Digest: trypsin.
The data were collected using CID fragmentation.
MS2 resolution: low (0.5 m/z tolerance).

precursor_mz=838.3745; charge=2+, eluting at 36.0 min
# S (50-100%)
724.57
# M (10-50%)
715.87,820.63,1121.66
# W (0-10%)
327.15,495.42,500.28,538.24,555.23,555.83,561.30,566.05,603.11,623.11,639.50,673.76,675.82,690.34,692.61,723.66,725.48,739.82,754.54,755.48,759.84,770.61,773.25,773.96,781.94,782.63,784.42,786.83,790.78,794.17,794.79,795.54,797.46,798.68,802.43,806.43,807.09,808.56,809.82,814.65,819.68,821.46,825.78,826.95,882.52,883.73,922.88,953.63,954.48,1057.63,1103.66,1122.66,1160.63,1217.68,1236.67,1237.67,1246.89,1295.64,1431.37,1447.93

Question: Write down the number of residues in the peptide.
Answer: 15 residues in total.

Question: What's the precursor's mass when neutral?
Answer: 1674.734 Da, calculated as (m/z − 1.00728) × 2.

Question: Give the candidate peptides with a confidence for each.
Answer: LDPNDPAAQMQNSM(ox)K
Match confidence: 95%

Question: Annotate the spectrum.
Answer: 495.42 is y4 | 724.57 is y13++ | 754.54 is y6 | 755.48 is y6 isotope | 882.52 is y7 | 953.63 is y8 | 1121.66 is y10 | 1122.66 is y10 isotope | 1236.67 is y11 | 1237.67 is y11 isotope

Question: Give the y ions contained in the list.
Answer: y4, y6, y7, y8, y10, y11 and y13.

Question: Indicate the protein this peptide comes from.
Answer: YidC/Oxa1 family membrane protein insertase (SAMN02745229_03285, A0A1M6C5X2, Butyrivibrio fibrisolvens), residues 297 to 311.

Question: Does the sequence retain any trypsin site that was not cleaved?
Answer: None present.

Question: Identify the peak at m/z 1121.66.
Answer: That peak, m/z 1121.66, is y10: the last 10 residues (PAAQMQNSMK), charge 1+.